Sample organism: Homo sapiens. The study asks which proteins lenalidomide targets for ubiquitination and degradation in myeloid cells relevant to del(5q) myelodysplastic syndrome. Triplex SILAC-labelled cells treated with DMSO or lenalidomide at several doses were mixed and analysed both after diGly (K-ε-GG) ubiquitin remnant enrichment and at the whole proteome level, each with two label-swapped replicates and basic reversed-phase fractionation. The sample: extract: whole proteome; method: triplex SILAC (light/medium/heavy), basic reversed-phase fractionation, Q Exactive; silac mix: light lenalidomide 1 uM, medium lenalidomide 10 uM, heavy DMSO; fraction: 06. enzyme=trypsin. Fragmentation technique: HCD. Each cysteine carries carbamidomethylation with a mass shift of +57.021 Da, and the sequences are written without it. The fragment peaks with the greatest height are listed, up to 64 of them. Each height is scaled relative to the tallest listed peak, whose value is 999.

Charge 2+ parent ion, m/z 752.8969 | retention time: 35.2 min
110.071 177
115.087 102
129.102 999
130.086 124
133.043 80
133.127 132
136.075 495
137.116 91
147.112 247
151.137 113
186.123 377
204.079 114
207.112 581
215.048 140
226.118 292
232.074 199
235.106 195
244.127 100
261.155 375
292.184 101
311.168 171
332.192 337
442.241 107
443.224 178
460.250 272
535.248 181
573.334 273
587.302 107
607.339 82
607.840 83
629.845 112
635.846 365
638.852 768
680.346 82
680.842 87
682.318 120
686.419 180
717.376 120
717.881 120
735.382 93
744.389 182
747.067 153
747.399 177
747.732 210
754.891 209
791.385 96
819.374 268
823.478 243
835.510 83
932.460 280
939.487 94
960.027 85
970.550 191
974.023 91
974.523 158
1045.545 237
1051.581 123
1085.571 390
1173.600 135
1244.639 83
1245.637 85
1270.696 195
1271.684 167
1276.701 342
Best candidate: AYGKDFHLIQANK, probability 0.99
Mods: none; Chemical formula: C69H105N19O19; Calculated mass: 1503.7834 Da; Error: -2.8 ppm; Share of listed intensity explained: 65%; Bonds covered: 12 of 12; Organism: Homo sapiens; Neutral mass: 1503.779 Da
What each peak is: 110.071 immonium H, 129.102 y1-H2O, 130.086 y1-NH3, 136.075 immonium Y, 147.112 y1, 186.123 int(GK), 207.112 a2, 235.106 b2, 244.127 y2-NH3, 261.155 y2, 332.192 y3, 442.241 y4-H2O, 443.224 y4-NH3, 460.250 y4, 535.248 b5, 573.334 y5, 587.302 b10 2+, 607.339 y10 2+, 607.840 y10 2+ iso1, 635.846 y11 2+, 682.318 b6, 686.419 y6, 717.376 y12 2+, 717.881 y12 2+ iso1, 744.389 precursor-NH3 2+, 791.385 a7, 819.374 b7, 823.478 y7, 932.460 b8, 970.550 y8, 1045.545 b9, 1085.571 y9, 1173.600 b10, 1244.639 b11, 1245.637 b11 iso1, 1270.696 y11